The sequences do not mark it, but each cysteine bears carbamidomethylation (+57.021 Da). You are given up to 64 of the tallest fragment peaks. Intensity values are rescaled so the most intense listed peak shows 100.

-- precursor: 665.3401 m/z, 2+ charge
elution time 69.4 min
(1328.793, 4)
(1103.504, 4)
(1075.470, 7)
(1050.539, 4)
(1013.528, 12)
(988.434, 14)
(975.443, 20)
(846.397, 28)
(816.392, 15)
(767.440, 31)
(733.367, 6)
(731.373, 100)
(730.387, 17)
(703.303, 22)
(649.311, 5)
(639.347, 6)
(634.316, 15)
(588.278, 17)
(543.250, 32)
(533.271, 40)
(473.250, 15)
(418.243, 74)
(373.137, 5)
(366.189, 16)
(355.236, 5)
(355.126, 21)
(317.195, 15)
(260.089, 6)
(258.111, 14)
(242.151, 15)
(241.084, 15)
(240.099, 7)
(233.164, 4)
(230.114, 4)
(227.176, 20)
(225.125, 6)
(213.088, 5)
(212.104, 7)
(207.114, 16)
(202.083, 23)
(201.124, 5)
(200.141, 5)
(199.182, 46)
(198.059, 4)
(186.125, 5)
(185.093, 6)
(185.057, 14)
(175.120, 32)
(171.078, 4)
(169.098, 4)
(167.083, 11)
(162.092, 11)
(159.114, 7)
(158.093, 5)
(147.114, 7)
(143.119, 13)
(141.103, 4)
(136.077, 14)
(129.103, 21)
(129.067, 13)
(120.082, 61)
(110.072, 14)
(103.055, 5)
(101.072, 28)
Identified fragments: 175.120 y1, 317.195 y3, 418.243 y4, 533.271 y5, 634.316 y6, 731.373 y7, 366.189 y7++, 846.397 y8, 975.443 y9, 1103.504 y10, 227.176 b2, 355.236 b3, 158.093 y1-NH3, 543.250 y10-H2O++, 199.182 a2, 185.093 internal DP-CO, 213.088 internal DP, 230.114 internal QE-CO, 240.099 internal QE-H2O, 242.151 internal LQ, 258.111 internal QE, 355.126 internal QED-H2O, 373.137 internal QED, 101.072 Imm-Q
Match: ILQEDPTN[Deamidated]TAAR
Confidence: near certain
Modified residues: deamidation on N8 | Calculated mass: 1328.6572 Da | Precursor mass error: +6.3 ppm | Explained intensity: 54% | Cleavages seen: 9 of 11 | Organism: Homo sapiens | Order taken from the database: none

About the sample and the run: In terms of species, the sample is from Homo sapiens. Peptides were produced with trypsin as the protease. Precursor fragmentation: HCD.